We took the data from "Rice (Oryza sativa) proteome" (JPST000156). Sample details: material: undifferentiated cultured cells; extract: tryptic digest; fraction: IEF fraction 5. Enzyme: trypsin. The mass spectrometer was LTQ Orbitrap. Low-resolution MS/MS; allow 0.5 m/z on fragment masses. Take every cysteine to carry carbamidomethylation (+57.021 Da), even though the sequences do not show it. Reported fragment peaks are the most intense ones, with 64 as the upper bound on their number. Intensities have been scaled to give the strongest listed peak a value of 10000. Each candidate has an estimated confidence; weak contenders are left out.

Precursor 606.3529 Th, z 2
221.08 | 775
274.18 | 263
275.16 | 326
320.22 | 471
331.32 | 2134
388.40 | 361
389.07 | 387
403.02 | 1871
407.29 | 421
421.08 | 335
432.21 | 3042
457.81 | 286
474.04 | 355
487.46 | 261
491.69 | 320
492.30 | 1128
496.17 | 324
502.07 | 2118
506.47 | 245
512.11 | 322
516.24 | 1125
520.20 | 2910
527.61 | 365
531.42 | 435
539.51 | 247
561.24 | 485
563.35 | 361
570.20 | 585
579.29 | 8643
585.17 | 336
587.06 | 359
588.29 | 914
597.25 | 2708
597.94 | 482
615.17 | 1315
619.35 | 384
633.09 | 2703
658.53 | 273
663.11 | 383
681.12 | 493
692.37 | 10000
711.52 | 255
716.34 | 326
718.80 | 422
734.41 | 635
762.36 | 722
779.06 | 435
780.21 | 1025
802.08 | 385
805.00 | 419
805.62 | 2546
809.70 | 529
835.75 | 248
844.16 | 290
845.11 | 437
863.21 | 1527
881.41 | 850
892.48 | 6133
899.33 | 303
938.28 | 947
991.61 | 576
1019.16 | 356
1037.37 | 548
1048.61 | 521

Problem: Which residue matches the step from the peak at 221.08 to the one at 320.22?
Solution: Gap 99.14: valine (V), residue mass 99.07.

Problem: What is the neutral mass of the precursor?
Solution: A neutral mass of 1210.691 Da follows from (m/z − 1.00728) × 2.

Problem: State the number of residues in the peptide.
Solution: The peptide is 11 residues long.

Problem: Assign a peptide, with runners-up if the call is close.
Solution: YGVSLLFTGVR - 99%

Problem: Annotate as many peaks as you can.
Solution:
221.08,b2
274.18,y2
320.22,b3
331.32,y3
389.07,b4-H2O
407.29,b4
432.21,y4
492.30,a5
520.20,b5
561.24,y5-H2O
579.29,y5
597.25,parent-H2O²⁺
615.17,b6-H2O
692.37,y6
762.36,b7-H2O
805.62,y7
881.41,b8
892.48,y8
991.61,y9
1048.61,y10

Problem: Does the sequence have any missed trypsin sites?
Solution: None present.